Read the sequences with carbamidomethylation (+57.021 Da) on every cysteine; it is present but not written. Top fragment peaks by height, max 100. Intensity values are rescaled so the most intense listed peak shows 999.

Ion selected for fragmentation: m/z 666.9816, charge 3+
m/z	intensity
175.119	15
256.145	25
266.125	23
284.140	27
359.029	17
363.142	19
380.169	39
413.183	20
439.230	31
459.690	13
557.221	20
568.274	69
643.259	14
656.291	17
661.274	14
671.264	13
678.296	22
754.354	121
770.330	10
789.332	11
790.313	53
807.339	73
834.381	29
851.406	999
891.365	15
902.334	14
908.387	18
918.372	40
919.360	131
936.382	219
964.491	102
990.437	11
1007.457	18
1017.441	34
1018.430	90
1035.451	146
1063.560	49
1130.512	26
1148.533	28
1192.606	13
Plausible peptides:
* QHNPSNEEVIPWETYR (confidence 0.99)
Molecular formula: C88H127N25O29; Precursor mass error: -0.1 ppm; Matched intensity: 95%; Bonds covered: 11 of 15; Source protein: Reticulocalbin-3 (LOC113508566, A0A7E5X2Q6); Location: 114-129; Taxon: Trichoplusia ni; Order taken from the database: Q1-H2, P4-N6, T14-Y15
Peak identities: 175.119 is y1, 256.145 is internal PW-CO, 266.125 is b2, 284.140 is internal PW, 363.142 is b3-NH3, 380.169 is b3, 413.183 is internal PWE, 439.230 is y3, 459.690 is b8-H2O^2, 557.221 is internal PSNEE, 568.274 is y4, 656.291 is internal PSNEEV, 661.274 is b6-NH3, 678.296 is b6, 754.354 is y5, 789.332 is b7-H2O, 790.313 is b7-NH3, 807.339 is b7, 834.381 is y6-NH3, 851.406 is y6, 908.387 is a8, 918.372 is b8-H2O, 919.360 is b8-NH3, 936.382 is b8, 964.491 is y7, 1007.457 is a9, 1017.441 is b9-H2O, 1018.430 is b9-NH3, 1035.451 is b9, 1063.560 is y8, 1148.533 is b10, 1192.606 is y9

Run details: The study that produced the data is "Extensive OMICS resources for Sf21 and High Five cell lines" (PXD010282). The study covers Spodoptera frugiperda and Trichoplusia ni. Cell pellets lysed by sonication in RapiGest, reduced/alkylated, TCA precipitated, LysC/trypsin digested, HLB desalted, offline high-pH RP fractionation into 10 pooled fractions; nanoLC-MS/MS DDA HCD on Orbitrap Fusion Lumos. Proteins were subjected to digestion with trypsin. The software merged each recognised isotope cluster into one peak at charge 1.